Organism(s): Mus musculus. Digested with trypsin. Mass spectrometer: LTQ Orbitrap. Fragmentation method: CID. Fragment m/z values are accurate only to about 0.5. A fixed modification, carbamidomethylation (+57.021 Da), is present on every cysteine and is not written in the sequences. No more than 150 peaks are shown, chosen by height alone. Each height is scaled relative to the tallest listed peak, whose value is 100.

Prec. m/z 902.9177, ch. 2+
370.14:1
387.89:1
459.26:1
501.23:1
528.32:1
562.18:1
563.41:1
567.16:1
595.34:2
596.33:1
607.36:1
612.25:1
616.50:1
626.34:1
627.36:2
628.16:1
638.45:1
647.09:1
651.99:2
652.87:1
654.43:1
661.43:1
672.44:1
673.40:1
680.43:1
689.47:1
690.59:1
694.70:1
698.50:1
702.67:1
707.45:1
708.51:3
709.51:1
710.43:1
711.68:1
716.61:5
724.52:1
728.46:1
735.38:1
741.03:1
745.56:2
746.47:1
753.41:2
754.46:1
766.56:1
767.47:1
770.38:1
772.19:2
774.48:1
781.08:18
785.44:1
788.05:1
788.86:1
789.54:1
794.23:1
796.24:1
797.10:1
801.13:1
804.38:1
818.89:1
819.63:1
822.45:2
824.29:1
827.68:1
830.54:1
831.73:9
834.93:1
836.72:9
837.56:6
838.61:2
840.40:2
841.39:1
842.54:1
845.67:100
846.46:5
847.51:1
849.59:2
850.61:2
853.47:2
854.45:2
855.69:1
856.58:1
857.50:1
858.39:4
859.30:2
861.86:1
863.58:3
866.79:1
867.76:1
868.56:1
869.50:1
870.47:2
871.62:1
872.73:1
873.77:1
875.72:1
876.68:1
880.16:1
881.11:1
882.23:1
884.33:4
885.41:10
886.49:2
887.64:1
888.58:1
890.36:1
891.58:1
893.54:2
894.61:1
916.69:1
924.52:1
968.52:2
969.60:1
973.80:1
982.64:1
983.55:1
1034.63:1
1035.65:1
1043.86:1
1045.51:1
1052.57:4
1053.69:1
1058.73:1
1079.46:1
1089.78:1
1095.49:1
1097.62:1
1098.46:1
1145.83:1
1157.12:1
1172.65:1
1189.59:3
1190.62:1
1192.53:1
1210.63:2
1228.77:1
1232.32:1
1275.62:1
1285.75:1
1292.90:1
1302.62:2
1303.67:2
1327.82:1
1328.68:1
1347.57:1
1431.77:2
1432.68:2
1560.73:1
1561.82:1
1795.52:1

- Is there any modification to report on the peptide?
  No reportable modification.

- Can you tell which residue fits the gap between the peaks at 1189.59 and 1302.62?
  Gap 113.03: leucine or isoleucine (L/I), residue mass 113.08.

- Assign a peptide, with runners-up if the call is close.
  LSQEHLESQHLEEEP
Match probability: 99%

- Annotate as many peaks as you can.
  708.51 b6, 1052.57 b9, 1189.59 b10, 1302.62 b11, 1431.77 b12, 716.61 b12(2+), 781.08 b13(2+), 845.67 b14(2+), 863.58 y7-H2O, 836.72 b14-H2O(2+), 709.51 b6 13C, 1053.69 b9 13C, 1190.62 b10 13C, 1432.68 b12 13C

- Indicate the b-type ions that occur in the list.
  b6, b9, b10, b11, b12, b13 and b14.

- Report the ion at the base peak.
  The signal at m/z 845.67 corresponds to b14(2+), namely the first 14 residues (LSQEHLESQHLEEE), charge 2+.